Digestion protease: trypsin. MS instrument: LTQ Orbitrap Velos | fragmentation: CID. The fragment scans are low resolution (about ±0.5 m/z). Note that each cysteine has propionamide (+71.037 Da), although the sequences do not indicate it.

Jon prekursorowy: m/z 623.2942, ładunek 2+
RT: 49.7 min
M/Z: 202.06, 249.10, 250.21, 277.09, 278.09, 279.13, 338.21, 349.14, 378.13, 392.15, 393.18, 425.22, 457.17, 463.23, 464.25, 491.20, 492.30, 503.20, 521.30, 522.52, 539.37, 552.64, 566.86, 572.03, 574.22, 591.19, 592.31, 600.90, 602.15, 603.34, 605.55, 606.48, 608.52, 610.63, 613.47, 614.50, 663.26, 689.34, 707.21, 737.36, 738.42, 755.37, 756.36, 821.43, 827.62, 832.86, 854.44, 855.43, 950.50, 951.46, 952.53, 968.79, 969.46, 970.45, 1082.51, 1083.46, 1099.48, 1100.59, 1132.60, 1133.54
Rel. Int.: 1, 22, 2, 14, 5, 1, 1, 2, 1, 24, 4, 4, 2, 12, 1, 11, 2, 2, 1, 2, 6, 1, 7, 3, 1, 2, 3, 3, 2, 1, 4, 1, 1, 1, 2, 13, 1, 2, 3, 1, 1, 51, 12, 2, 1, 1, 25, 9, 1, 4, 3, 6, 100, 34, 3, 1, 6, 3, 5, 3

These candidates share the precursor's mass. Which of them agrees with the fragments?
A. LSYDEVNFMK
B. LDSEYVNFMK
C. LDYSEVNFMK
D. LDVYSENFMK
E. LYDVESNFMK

E (LYDVESNFMK). Compare the matched b and y ions: 10 for A, 10 for B, 12 for C, 12 for D and 16 for E.

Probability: 99%
Identified fragments:
969.46  y8
755.37  y6
970.45  y8 iso1
854.44  y7
392.15  b3
249.10  a2
277.09  b2
614.50  prec-H2O(2+)
756.36  y6 iso1
463.23  a4
491.20  b4
855.43  y7 iso1
566.86  y9(2+)
539.37  y4
1099.48  b9
1132.60  y9
425.22  y3
393.18  b3 iso1
592.31  a5
707.21  b6
1100.59  b9 iso1
1082.51  b9-NH3
1133.54  y9 iso1
602.15  b5-H2O
492.30  b4 iso1
1083.46  b9-NH3 iso1
603.34  b5-H2O iso1